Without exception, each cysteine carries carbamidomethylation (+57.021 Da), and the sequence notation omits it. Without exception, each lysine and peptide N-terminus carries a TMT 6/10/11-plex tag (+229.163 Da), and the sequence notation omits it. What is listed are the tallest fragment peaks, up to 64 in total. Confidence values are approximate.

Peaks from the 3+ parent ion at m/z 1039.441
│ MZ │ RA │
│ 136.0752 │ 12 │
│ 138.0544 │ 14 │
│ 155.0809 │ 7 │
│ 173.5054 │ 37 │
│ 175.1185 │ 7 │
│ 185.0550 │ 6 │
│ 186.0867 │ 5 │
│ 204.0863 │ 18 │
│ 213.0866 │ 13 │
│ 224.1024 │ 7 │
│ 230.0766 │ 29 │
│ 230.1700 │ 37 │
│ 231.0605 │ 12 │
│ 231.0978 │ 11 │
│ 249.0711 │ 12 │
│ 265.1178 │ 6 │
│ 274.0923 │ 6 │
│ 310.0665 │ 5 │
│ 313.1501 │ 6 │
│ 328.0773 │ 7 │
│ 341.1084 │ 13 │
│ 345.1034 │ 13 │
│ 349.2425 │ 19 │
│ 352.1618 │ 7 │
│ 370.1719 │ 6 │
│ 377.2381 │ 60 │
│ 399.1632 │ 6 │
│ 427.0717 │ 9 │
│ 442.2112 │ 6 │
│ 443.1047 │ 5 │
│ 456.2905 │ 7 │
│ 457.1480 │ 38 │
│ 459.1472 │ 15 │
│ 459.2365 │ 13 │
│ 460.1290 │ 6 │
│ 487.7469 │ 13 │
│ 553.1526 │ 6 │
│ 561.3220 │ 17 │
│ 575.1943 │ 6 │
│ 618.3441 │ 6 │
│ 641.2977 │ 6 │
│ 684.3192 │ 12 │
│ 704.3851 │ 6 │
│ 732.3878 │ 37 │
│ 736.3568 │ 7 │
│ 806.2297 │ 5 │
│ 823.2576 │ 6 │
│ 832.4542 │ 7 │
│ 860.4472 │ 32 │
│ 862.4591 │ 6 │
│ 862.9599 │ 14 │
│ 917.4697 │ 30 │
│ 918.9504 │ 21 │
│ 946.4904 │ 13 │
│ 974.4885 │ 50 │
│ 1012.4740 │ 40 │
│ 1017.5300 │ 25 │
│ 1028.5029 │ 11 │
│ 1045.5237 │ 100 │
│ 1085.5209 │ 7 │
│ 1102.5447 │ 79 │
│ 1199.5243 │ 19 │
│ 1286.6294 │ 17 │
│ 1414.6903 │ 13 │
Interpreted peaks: [(249.0711, "y2 +DD"), (823.2576, "y7"), (377.2381, "b1 +F"), (561.3220, "b3 +PS"), (618.3441, "b4 +G"), (732.3878, "b5 +N"), (860.4472, "b6 +Q"), (917.4697, "b7 +G"), (974.4885, "b8 +G"), (1045.5237, "b9 +A"), (1102.5447, "b10 +G"), (1286.6294, "b12 +PS"), (1414.6903, "b13 +Q"), (231.0605, "y2-H2O"), (460.1290, "y4-H2O"), (806.2297, "y7-NH3"), (1028.5029, "b9-NH3"), (1085.5209, "b10-NH3"), (349.2425, "a1"), (832.4542, "a6"), (946.4904, "a8"), (1017.5300, "a9"), (155.0809, "int GP"), (186.0867, "int QG"), (213.0866, "int TE-H2O"), (230.0766, "int DN"), (231.0978, "int TE"), (265.1178, "int YT"), (313.1501, "int PSQ"), (345.1034, "int DND"), (370.1719, "int GPSQ"), (136.0752, "imm Y"), (230.1700, "whole tag")]
Suggested sequence: FPSGNQGGAGPSQGSGGGTGGSVYTEDNDDD
Reliability: very likely, 90%
Chemical formula: C123[13C]4H187N36[15N]O55; Calculated mass: 3115.3078 Da; Explained intensity: 65%; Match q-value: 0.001; From protein: Transitional endoplasmic reticulum ATPase (VCP, P55072); Protein positions: 773-803; Protein's organism: Homo sapiens; Precursor neutral mass: 3115.301 Da; Specificity: one end was not made by the enzyme

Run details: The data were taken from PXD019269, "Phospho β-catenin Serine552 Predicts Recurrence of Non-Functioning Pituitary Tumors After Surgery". The origin of the sample is Homo sapiens. Experimental condition: material: pituitary tumour tissue; clinical group: non-functioning pituitary tumour; extract: TiO2 phosphopeptide enrichment; tmt channels: non-invasive/non-recurrent (126), invasive (127, 129), recurrent (130); fraction: bRPLC fraction 2. Proteolytic enzyme: trypsin. Spectra were acquired by HCD fragmentation; the instrument was LTQ Orbitrap.